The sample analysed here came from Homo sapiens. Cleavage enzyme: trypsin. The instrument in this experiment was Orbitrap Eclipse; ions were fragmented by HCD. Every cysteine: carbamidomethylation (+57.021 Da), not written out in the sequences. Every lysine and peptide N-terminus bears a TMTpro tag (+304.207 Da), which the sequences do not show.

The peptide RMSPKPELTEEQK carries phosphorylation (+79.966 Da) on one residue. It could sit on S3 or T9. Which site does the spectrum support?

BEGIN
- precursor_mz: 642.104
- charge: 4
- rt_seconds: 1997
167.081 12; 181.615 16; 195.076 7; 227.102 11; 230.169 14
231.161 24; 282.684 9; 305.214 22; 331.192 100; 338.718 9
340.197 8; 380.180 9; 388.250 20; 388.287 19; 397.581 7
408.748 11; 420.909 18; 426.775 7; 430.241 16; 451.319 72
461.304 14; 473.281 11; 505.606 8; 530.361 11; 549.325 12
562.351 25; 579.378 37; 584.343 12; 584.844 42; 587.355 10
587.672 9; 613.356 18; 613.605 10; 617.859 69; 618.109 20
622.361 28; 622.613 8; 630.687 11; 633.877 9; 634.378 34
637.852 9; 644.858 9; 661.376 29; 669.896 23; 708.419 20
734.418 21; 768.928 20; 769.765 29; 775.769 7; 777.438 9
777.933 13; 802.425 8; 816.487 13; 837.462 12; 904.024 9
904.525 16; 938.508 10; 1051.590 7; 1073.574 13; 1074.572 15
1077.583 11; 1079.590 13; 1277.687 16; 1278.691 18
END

The modified residue is S3: RMS(+79.97)PKPELTEEQK. For b(5)+++ at 430.241, y(5)+ at 938.508 and y(8)+ at 1277.687, S3 gives a match and placement on T9 gives none.

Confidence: 0.99
Assigned peaks:
| m/z | ion |
|---|---|
| 231.161 | b(1)++ |
| 305.214 | intact tag |
| 331.192 | b(3)-H3PO4++ |
| 380.180 | b(3)++ |
| 430.241 | b(5)+++ |
| 451.319 | y(1)+ |
| 505.606 | b(7)+++ |
| 562.351 | y(2)-NH3+ |
| 579.378 | y(2)+ |
| 637.852 | parent-NH3++++ |
| 644.858 | b(5)++ |
| 661.376 | b(3)-H3PO4+ |
| 708.419 | y(3)+ |
| 837.462 | y(4)+ |
| 904.024 | y(10)++ |
| 904.525 | y(10)++ 13C |
| 938.508 | y(5)+ |
| 1051.590 | y(6)+ |
| 1277.687 | y(8)+ |
| 1278.691 | y(8)+ 13C |